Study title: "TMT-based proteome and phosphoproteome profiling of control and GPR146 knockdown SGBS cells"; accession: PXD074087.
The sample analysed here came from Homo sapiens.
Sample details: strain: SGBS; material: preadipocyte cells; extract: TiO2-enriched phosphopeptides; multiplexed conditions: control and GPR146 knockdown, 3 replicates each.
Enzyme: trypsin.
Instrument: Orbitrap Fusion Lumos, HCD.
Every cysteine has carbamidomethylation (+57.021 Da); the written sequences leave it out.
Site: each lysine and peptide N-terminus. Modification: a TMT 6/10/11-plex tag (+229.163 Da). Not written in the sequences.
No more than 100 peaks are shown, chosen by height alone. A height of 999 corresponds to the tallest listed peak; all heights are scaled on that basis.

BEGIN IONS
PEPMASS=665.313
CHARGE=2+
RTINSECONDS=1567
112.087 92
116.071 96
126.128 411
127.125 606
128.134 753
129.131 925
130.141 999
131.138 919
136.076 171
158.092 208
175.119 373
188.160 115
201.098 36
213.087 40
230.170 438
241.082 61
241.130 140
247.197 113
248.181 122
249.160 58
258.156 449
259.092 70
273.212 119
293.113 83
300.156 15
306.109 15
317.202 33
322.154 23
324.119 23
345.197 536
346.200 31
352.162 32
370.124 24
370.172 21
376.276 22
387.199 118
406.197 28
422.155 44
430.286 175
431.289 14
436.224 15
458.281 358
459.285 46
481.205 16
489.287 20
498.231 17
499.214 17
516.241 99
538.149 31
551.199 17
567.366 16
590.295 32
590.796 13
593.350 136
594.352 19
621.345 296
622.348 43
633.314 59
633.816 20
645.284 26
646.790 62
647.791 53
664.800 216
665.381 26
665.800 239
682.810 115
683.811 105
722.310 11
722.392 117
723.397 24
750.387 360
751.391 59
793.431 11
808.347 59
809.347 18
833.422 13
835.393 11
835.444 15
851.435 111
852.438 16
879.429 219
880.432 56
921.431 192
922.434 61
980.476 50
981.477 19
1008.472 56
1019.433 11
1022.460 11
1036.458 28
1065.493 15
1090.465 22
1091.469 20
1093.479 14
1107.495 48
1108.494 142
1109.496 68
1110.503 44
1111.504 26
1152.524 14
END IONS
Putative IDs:
- DLYEEEM(ox)R - confident
Mods: oxidation on M7
Monoisotopic mass: 1328.6121 Da
Protein match: Vimentin (VIM, P08670)
Location: 148-155
Precursor neutral mass: 1328.611 Da
Residues whose order the peaks leave open: none
Marked peaks:
175.119  y1
322.154  y2
345.197  b1
458.281  b2
621.345  b3
750.387  b4
879.429  b5
1008.472  b6
158.092  y1-NH3
258.156  y2-CH4SO
387.199  y3-CH4SO
516.241  y4-CH4SO
645.284  y5-CH4SO
808.347  y6-CH4SO
921.431  y7-CH4SO
317.202  a1
430.286  a2
593.350  a3
722.392  a4
851.435  a5
980.476  a6
633.314  precursor-CH4SO^2
241.082  internal EE-H2O
259.092  internal EE
293.113  internal YE
406.197  internal LYE
422.155  internal YEE
551.199  internal YEEE
112.087  R-NH3 immonium
136.076  Y immonium
230.170  intact tag
126.128  reporter
127.125  reporter
128.134  reporter
129.131  reporter
130.141  reporter
131.138  reporter
346.200  b1 M+1
431.289  a2 M+1
459.285  b2 M+1
594.352  a3 M+1
622.348  b3 M+1
633.816  precursor-CH4SO^2 M+1
723.397  a4 M+1
751.391  b4 M+1
809.347  y6-CH4SO M+1
852.438  a5 M+1
880.432  b5 M+1
922.434  y7-CH4SO M+1
981.477  a6 M+1